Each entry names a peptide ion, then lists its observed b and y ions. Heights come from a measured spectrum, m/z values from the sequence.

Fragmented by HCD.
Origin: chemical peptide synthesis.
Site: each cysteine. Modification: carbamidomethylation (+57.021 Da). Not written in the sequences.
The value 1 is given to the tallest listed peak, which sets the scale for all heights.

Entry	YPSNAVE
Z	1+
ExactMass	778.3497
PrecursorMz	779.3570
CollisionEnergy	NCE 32
148.060 (rel. int. 0.060) = y1
247.129 (rel. int. 0.180) = y2
261.123 (rel. int. 0.420) = b2
348.155 (rel. int. 0.260) = b3
432.209 (rel. int. 0.050) = y4
462.198 (rel. int. 0.420) = b4
533.235 (rel. int. 1.000) = b5
616.294 (rel. int. 0.440) = y6
632.304 (rel. int. 0.450) = b6
//

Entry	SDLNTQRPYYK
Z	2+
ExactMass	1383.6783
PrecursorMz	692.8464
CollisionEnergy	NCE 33
147.113 (rel. int. 0.550) = y1
203.066 (rel. int. 0.620) = b2
310.176 (rel. int. 0.640) = y2
316.150 (rel. int. 0.280) = b3
408.204 (rel. int. 0.050) = b7²⁺
430.193 (rel. int. 0.110) = b4
456.730 (rel. int. 0.030) = b8²⁺
473.239 (rel. int. 0.100) = y3
478.253 (rel. int. 0.130) = y7²⁺
531.241 (rel. int. 0.110) = b5
535.275 (rel. int. 0.290) = y8²⁺
538.262 (rel. int. 0.020) = b9²⁺
570.292 (rel. int. 0.520) = y4
591.817 (rel. int. 0.620) = y9²⁺
649.330 (rel. int. 0.160) = y10²⁺
659.299 (rel. int. 0.020) = b6
726.393 (rel. int. 0.420) = y5
815.401 (rel. int. 0.340) = b7
854.452 (rel. int. 0.530) = y6
912.453 (rel. int. 0.030) = b8
955.500 (rel. int. 0.940) = y7
1069.542 (rel. int. 1.000) = y8
1075.517 (rel. int. 0.350) = b9
1182.627 (rel. int. 0.190) = y9
1238.580 (rel. int. 0.170) = b10
//

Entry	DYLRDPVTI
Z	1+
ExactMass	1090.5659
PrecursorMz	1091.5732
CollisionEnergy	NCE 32
233.150 (rel. int. 0.040) = y2
279.098 (rel. int. 0.130) = b2
392.182 (rel. int. 0.060) = b3
429.271 (rel. int. 0.130) = y4
544.298 (rel. int. 0.040) = y5
548.283 (rel. int. 0.360) = b4
663.310 (rel. int. 1.000) = b5
700.399 (rel. int. 0.050) = y6
813.483 (rel. int. 0.040) = y7
859.431 (rel. int. 0.050) = b7
960.479 (rel. int. 0.100) = b8
976.546 (rel. int. 0.900) = y8
//

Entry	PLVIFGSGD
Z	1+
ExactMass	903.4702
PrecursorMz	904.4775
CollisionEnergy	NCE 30
191.066 (rel. int. 0.020) = y2
211.144 (rel. int. 0.480) = b2
278.098 (rel. int. 0.030) = y3
310.213 (rel. int. 1.000) = b3
335.120 (rel. int. 0.060) = y4
423.297 (rel. int. 0.310) = b4
482.188 (rel. int. 0.140) = y5
570.365 (rel. int. 0.080) = b5
595.272 (rel. int. 0.090) = y6
627.386 (rel. int. 0.030) = b6
694.341 (rel. int. 0.030) = y7
//

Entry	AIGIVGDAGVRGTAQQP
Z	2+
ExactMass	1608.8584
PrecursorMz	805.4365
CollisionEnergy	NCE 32
185.128 (rel. int. 0.280) = b2
242.150 (rel. int. 0.910) = b3
355.234 (rel. int. 0.350) = b4
372.188 (rel. int. 0.030) = y3
454.302 (rel. int. 0.050) = b5
626.351 (rel. int. 0.030) = b7
628.323 (rel. int. 0.030) = y13²⁺
713.376 (rel. int. 0.030) = y15²⁺
754.409 (rel. int. 0.030) = b9
757.395 (rel. int. 0.770) = y7
856.464 (rel. int. 0.160) = y8
913.485 (rel. int. 0.600) = y9
984.522 (rel. int. 0.560) = y10
1099.549 (rel. int. 0.210) = y11
1156.571 (rel. int. 1.000) = y12
1255.639 (rel. int. 0.720) = y13
1425.745 (rel. int. 0.070) = y15
//

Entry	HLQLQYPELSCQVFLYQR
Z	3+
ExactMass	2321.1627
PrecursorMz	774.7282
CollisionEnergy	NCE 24
175.119 (rel. int. 0.170) = y1
303.178 (rel. int. 0.310) = y2
379.209 (rel. int. 0.070) = b3
392.211 (rel. int. 0.050) = b6²⁺
466.241 (rel. int. 0.450) = y3
492.293 (rel. int. 0.110) = b4
505.259 (rel. int. 0.130) = b8²⁺
557.279 (rel. int. 0.120) = y8²⁺
561.801 (rel. int. 0.140) = b9²⁺
579.325 (rel. int. 0.360) = y4
600.795 (rel. int. 0.080) = y9²⁺
605.317 (rel. int. 0.190) = b10²⁺
620.352 (rel. int. 0.330) = b5
657.337 (rel. int. 0.060) = y10²⁺
726.393 (rel. int. 1.000) = y5
749.361 (rel. int. 0.110) = b12²⁺
770.385 (rel. int. 0.300) = y12²⁺
783.415 (rel. int. 0.990) = b6
798.896 (rel. int. 0.410) = b13²⁺
825.462 (rel. int. 0.370) = y6
872.430 (rel. int. 0.090) = b14²⁺
953.520 (rel. int. 0.290) = y7
1009.510 (rel. int. 0.540) = b8
1010.503 (rel. int. 0.280) = b16²⁺
1113.551 (rel. int. 0.280) = y8
1122.594 (rel. int. 0.190) = b9
1200.583 (rel. int. 0.300) = y9
1209.626 (rel. int. 0.170) = b10
1313.667 (rel. int. 0.070) = y10
1369.657 (rel. int. 0.060) = b11
//

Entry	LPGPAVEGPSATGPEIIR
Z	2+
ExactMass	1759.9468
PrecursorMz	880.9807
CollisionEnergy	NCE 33
175.119 (rel. int. 0.110) = y1
211.144 (rel. int. 0.090) = b2
268.166 (rel. int. 0.150) = b3
288.203 (rel. int. 0.050) = y2
365.218 (rel. int. 0.010) = b4
401.287 (rel. int. 0.080) = y3
436.255 (rel. int. 0.080) = b5
520.790 (rel. int. 0.020) = y10²⁺
535.324 (rel. int. 0.140) = b6
549.301 (rel. int. 0.020) = y11²⁺
627.382 (rel. int. 0.060) = y5
663.357 (rel. int. 0.020) = y13²⁺
664.366 (rel. int. 0.120) = b7
684.404 (rel. int. 0.140) = y6
721.388 (rel. int. 0.040) = b8
747.402 (rel. int. 0.220) = y15²⁺
775.912 (rel. int. 0.100) = y16²⁺
785.452 (rel. int. 0.170) = y7
824.439 (rel. int. 0.800) = y17²⁺
856.489 (rel. int. 0.080) = y8
905.473 (rel. int. 0.010) = b10
943.521 (rel. int. 0.050) = y9
976.510 (rel. int. 0.020) = b11
1040.573 (rel. int. 0.500) = y10
1077.557 (rel. int. 0.010) = b12
1097.595 (rel. int. 1.000) = y11
1226.638 (rel. int. 0.810) = y12
1325.706 (rel. int. 0.230) = y13
1360.674 (rel. int. 0.020) = b15
1396.743 (rel. int. 0.070) = y14
1493.796 (rel. int. 0.060) = y15
1550.817 (rel. int. 0.200) = y16
//

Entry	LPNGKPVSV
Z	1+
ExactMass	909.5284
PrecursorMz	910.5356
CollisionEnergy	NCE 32
211.144 (rel. int. 0.150) = b2
325.187 (rel. int. 0.120) = b3
382.208 (rel. int. 0.190) = b4
401.239 (rel. int. 0.170) = y4
510.303 (rel. int. 1.000) = b5
529.334 (rel. int. 0.060) = y5
586.356 (rel. int. 0.060) = y6
607.356 (rel. int. 0.040) = b6
706.425 (rel. int. 0.180) = b7
793.457 (rel. int. 0.100) = b8
797.452 (rel. int. 0.110) = y8
//

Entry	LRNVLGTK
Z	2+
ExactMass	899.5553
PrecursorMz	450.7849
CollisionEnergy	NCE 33
147.113 (rel. int. 1.000) = y1
242.156 (rel. int. 0.060) = b4²⁺
248.160 (rel. int. 0.300) = y2
270.192 (rel. int. 0.100) = b2
305.182 (rel. int. 0.410) = y3
327.208 (rel. int. 0.030) = b6²⁺
377.732 (rel. int. 0.030) = b7²⁺
384.235 (rel. int. 0.170) = b3
394.243 (rel. int. 0.050) = y7²⁺
418.266 (rel. int. 0.120) = y4
483.304 (rel. int. 0.610) = b4
517.334 (rel. int. 0.020) = y5
596.388 (rel. int. 0.700) = b5
631.377 (rel. int. 0.170) = y6
653.409 (rel. int. 0.970) = b6
754.457 (rel. int. 0.440) = b7
787.478 (rel. int. 0.060) = y7
//

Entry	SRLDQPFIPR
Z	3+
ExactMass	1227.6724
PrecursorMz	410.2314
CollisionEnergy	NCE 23
136.589 (rel. int. 0.030) = y2²⁺
175.119 (rel. int. 0.040) = y1
193.132 (rel. int. 0.030) = y3²⁺
236.629 (rel. int. 0.020) = b4²⁺
244.140 (rel. int. 0.040) = b2
272.172 (rel. int. 0.570) = y2
300.659 (rel. int. 0.170) = b5²⁺
315.192 (rel. int. 0.880) = y5²⁺
349.185 (rel. int. 0.130) = b6²⁺
357.224 (rel. int. 0.020) = b3
385.256 (rel. int. 0.540) = y3
422.719 (rel. int. 0.050) = b7²⁺
472.251 (rel. int. 0.350) = b4
479.261 (rel. int. 0.010) = b8²⁺
532.324 (rel. int. 0.440) = y4
600.310 (rel. int. 1.000) = b5
629.377 (rel. int. 0.680) = y5
844.431 (rel. int. 0.090) = b7
//

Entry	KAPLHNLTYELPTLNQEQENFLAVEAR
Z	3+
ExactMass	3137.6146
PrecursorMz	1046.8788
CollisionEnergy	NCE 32
175.119 (rel. int. 0.290) = y1
200.139 (rel. int. 0.080) = b2
246.156 (rel. int. 0.770) = y2
331.193 (rel. int. 0.020) = b6²⁺
375.199 (rel. int. 0.850) = y3
410.276 (rel. int. 0.050) = b4
438.259 (rel. int. 0.070) = b8²⁺
474.267 (rel. int. 0.510) = y4
519.790 (rel. int. 0.110) = b9²⁺
545.304 (rel. int. 0.910) = y5
547.335 (rel. int. 0.220) = b5
584.311 (rel. int. 0.490) = b10²⁺
640.854 (rel. int. 0.450) = b11²⁺
658.388 (rel. int. 0.600) = y6
661.378 (rel. int. 0.110) = b6
689.380 (rel. int. 0.090) = b12²⁺
739.904 (rel. int. 0.110) = b13²⁺
774.462 (rel. int. 0.180) = b7
796.446 (rel. int. 0.060) = b14²⁺
805.457 (rel. int. 0.350) = y7
853.467 (rel. int. 0.060) = b15²⁺
875.510 (rel. int. 0.160) = b8
881.442 (rel. int. 0.010) = y15²⁺
917.497 (rel. int. 0.060) = b16²⁺
919.500 (rel. int. 0.610) = y8
929.968 (rel. int. 0.140) = y16²⁺
982.018 (rel. int. 0.040) = b17²⁺
986.510 (rel. int. 0.060) = y17²⁺
1038.573 (rel. int. 0.160) = b9
1048.542 (rel. int. 0.580) = y9
1132.563 (rel. int. 0.010) = y19²⁺
1167.616 (rel. int. 0.510) = b10
1176.601 (rel. int. 0.660) = y10
1241.124 (rel. int. 0.030) = b21²⁺
1280.700 (rel. int. 1.000) = b11
1297.666 (rel. int. 0.030) = b22²⁺
1305.643 (rel. int. 0.560) = y11
1333.185 (rel. int. 0.010) = b23²⁺
1377.753 (rel. int. 0.020) = b12
1433.702 (rel. int. 0.250) = y12
1478.800 (rel. int. 0.070) = b13
1547.745 (rel. int. 0.430) = y13
1591.884 (rel. int. 0.070) = b14
1660.829 (rel. int. 0.070) = y14
1761.877 (rel. int. 0.050) = y15
1858.929 (rel. int. 0.120) = y16
1963.028 (rel. int. 0.020) = b17
//

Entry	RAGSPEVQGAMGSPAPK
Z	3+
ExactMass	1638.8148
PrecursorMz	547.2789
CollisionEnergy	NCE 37
147.113 (rel. int. 0.080) = y1
235.130 (rel. int. 0.030) = b5²⁺
244.166 (rel. int. 0.380) = y2
299.651 (rel. int. 0.020) = b6²⁺
315.203 (rel. int. 0.030) = y3
349.185 (rel. int. 0.020) = b7²⁺
372.199 (rel. int. 0.200) = b4
412.255 (rel. int. 0.210) = y4
413.214 (rel. int. 0.010) = b8²⁺
441.725 (rel. int. 0.070) = b9²⁺
469.252 (rel. int. 0.020) = b5
477.244 (rel. int. 0.010) = b10²⁺
499.287 (rel. int. 0.090) = y5
556.309 (rel. int. 0.210) = y6
598.294 (rel. int. 1.000) = b6
687.349 (rel. int. 0.160) = y7
697.363 (rel. int. 0.210) = b7
758.387 (rel. int. 0.060) = y8
815.408 (rel. int. 0.240) = y9
825.421 (rel. int. 0.030) = b8
882.443 (rel. int. 0.050) = b9
943.467 (rel. int. 0.030) = y10
953.480 (rel. int. 0.050) = b10
//

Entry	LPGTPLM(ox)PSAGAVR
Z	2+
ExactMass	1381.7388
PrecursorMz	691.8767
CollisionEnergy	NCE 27
175.119 (rel. int. 0.140) = y1
211.144 (rel. int. 0.140) = b2
268.166 (rel. int. 0.040) = b3
274.187 (rel. int. 0.040) = y2
369.213 (rel. int. 0.610) = b4
466.266 (rel. int. 0.040) = b5
507.774 (rel. int. 0.580) = y10²⁺
558.298 (rel. int. 0.140) = y11²⁺
579.350 (rel. int. 0.050) = b6
635.335 (rel. int. 1.000) = y13²⁺
657.368 (rel. int. 0.660) = y7
726.385 (rel. int. 0.120) = b7
804.403 (rel. int. 0.120) = y8
917.487 (rel. int. 0.070) = y9
1014.540 (rel. int. 0.980) = y10
1115.588 (rel. int. 0.040) = y11
1172.609 (rel. int. 0.240) = y12
1208.634 (rel. int. 0.030) = b13
//